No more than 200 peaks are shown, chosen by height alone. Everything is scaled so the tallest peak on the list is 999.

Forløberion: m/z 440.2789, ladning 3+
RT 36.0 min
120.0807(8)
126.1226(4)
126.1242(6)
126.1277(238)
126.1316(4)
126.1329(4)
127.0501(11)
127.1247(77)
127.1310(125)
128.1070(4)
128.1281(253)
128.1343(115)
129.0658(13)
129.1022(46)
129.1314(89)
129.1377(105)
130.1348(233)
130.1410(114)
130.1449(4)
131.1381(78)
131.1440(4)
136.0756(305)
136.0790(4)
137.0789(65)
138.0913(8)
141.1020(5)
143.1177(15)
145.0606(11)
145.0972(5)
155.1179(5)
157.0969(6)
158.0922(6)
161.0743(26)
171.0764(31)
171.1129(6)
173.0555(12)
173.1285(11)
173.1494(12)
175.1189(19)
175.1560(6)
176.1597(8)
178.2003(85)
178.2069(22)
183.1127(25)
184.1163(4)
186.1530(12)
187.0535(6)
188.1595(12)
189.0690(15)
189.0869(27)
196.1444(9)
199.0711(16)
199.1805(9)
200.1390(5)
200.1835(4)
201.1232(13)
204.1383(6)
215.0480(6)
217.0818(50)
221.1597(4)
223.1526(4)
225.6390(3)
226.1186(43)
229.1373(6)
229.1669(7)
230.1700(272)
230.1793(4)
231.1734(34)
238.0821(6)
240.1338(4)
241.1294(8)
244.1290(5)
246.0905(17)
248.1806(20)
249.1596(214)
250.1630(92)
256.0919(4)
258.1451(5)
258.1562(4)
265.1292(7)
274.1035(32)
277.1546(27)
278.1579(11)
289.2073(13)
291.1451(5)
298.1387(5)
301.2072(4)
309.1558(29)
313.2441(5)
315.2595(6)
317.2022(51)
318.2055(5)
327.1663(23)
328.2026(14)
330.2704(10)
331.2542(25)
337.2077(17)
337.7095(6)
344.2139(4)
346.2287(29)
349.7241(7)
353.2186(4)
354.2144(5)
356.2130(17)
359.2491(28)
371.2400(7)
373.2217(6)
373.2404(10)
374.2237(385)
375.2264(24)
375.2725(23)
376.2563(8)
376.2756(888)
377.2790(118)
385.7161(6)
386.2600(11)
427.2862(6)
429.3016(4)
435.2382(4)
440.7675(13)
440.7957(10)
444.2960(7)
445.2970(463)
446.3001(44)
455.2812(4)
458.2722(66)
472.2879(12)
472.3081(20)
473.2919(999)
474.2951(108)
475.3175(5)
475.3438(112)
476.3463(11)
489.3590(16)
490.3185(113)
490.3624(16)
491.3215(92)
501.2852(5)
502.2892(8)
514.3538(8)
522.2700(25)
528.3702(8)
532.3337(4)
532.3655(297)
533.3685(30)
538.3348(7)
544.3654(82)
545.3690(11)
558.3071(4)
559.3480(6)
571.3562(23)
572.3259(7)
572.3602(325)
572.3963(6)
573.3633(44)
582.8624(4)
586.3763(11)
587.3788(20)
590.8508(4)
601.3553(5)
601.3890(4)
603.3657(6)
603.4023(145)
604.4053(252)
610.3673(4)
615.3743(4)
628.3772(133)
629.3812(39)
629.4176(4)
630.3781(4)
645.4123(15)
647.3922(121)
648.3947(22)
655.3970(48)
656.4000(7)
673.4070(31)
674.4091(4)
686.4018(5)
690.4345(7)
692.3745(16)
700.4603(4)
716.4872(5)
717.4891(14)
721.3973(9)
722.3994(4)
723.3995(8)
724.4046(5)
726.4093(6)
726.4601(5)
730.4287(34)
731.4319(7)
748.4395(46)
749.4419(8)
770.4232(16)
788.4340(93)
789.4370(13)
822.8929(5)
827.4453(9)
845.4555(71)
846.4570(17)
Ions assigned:
| m/z | ion |
|---|---|
| 376.2756 | y(1)+ +K[+229.1629] |
| 475.3438 | y(2)+ +V |
| 445.2970 | b(2)+ +SK[+229.1629] |
| 223.1526 | b(2)++ |
| 359.2491 | y(1)-NH3+ |
| 572.3602 | y(3)-NH3+ |
| 427.2862 | b(2)-H2O+ |
| 230.1700 | tag ion |
| 126.1226 | tag reporter |
| 126.1242 | tag reporter |
| 126.1277 | tag reporter |
| 126.1316 | tag reporter |
| 126.1329 | tag reporter |
| 127.1247 | tag reporter |
| 127.1310 | tag reporter |
| 128.1281 | tag reporter |
| 128.1343 | tag reporter |
| 129.1314 | tag reporter |
| 129.1377 | tag reporter |
| 130.1348 | tag reporter |
| 130.1410 | tag reporter |
| 130.1449 | tag reporter |
| 131.1381 | tag reporter |
| 131.1440 | tag reporter |
| 231.1734 | tag ion 13C |
| 377.2790 | y(1)+ 13C |
| 446.3001 | b(2)+ 13C |
| 476.3463 | y(2)+ 13C |
| 573.3633 | y(3)-NH3+ 13C |
Plausible peptides:
#1 SK[+229.1629]RENVK[+229.1629] - 0.95
Error: +1.1 ppm
Explained intensity: 41%
Backbone bonds with an ion: 3 of 6
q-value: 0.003
Protein's organism: Mus musculus
Order not shown by the fragments: S1-K2, R3-N5

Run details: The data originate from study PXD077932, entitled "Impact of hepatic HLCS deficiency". The biological source of the sample is Mus musculus. Sample conditions: run type: fraction series; material: liver; genotype: Hlcs floxed; time: 24 h fasted; tmt mix: eGFP-injected control and iCre-injected Hlcs liver knockout; fraction: 3. Proteins were cut into peptides with trypsin. The fragmentation method was HCD, and the measurements were made on Orbitrap Fusion Lumos.